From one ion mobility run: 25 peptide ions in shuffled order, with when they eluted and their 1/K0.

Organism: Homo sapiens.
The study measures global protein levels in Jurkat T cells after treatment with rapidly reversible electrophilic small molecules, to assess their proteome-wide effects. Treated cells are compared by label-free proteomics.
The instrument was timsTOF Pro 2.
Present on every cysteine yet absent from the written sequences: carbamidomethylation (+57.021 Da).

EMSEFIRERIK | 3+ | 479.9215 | 26.9 min | 0.725
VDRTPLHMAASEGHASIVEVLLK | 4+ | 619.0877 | 36.4 min | 0.928
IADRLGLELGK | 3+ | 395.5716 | 29.2 min | 0.735
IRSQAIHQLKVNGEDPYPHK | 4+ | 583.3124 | 22.0 min | 0.891
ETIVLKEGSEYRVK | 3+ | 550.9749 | 23.8 min | 0.840
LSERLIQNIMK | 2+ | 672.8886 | 32.1 min | 0.980
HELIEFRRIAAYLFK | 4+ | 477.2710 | 41.1 min | 0.762
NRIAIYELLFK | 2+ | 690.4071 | 41.9 min | 0.936
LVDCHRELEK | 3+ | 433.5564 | 15.8 min | 0.709
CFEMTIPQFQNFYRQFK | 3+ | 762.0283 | 44.7 min | 0.971
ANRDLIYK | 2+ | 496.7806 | 19.2 min | 0.828
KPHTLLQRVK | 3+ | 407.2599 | 14.8 min | 0.712
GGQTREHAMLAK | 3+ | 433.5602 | 13.5 min | 0.722
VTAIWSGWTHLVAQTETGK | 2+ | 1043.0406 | 42.7 min | 1.259
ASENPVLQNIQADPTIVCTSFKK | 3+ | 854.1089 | 37.0 min | 1.045
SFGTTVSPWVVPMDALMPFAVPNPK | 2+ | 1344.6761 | 56.0 min | 1.262
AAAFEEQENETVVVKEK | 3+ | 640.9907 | 24.6 min | 0.893
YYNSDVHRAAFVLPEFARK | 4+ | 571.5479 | 31.4 min | 0.856
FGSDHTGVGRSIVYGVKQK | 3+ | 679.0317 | 22.6 min | 0.943
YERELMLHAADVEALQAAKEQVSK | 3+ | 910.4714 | 32.4 min | 1.103
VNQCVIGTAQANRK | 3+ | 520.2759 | 18.6 min | 0.820
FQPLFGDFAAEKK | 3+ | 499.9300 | 35.7 min | 0.805
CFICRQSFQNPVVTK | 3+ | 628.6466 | 29.1 min | 0.826
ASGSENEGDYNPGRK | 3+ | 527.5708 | 14.4 min | 0.744
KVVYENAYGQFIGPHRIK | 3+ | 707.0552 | 27.3 min | 0.943